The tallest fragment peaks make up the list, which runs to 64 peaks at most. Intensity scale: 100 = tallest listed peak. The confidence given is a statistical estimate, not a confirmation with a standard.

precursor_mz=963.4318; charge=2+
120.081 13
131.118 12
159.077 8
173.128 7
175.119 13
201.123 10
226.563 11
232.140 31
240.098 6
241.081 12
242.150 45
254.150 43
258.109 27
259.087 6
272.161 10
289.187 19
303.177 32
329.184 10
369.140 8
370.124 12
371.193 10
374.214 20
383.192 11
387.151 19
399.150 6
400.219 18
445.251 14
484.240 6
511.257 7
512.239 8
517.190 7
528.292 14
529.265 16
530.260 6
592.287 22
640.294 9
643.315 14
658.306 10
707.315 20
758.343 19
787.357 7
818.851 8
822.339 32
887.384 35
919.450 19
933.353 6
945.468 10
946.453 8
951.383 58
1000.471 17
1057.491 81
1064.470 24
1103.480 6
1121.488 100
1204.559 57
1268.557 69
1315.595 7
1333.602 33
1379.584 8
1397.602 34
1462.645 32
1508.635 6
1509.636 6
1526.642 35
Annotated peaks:
ion	m/z
imm(F)	120.081
b2	159.077
int(SL-CO)	173.128
y1	175.119
int(SL)	201.123
y2	232.140
int(QE-H2O)	240.098
int(LQ)	242.150
b3-H2O	254.150
int(QE)	258.109
b3	272.161
y3	303.177
int(SLQ)	329.184
int(QEE-H2O)	369.140
int(LQE)	371.193
y4	374.214
b4-NH3	383.192
int(QEE)	387.151
b4	400.219
y5	445.251
b5-NH3	512.239
y6-CH4SO	528.292
b5	529.265
y6	592.287
b6-H2O	640.294
y7-CH4SO	643.315
b6	658.306
y7	707.315
y8-CH4SO	758.343
b7-H2O	787.357
y15-H2O++	818.851
y8	822.339
y9-CH4SO	887.384
y9	951.383
y10-CH4SO	1000.471
y11-CH4SO	1057.491
y10	1064.470
y11-H2O	1103.480
y11	1121.488
y12-CH4SO	1204.559
y12	1268.557
y13-CH4SO	1333.602
y13-H2O	1379.584
y13	1397.602
y14-CH4SO	1462.645
y14-H2O	1508.635
y14-H2O 13C	1509.636
y14	1526.642
Peptide candidates:
1) ASLQEEFGLEDDM(ox)AAAGR - confident, 99%
PTMs: oxidation on M13
Theoretical neutral mass: 1924.8473 Da
Precursor mass error: +0.9 ppm
Share of listed intensity explained: 88%
Cleavages seen: 16 of 17
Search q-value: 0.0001
Organism: Fervidobacterium pennivorans
Neutral mass: 1924.849 Da
Order not shown by the fragments: A1-S2

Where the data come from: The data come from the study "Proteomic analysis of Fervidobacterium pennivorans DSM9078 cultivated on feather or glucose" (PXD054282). The sample was sourced from Fervidobacterium pennivorans DSM 9078. Sample conditions: strain: DSM 9078; genome: CP003260. Protein digestion was performed with trypsin. Instrument used: Orbitrap Exploris 480.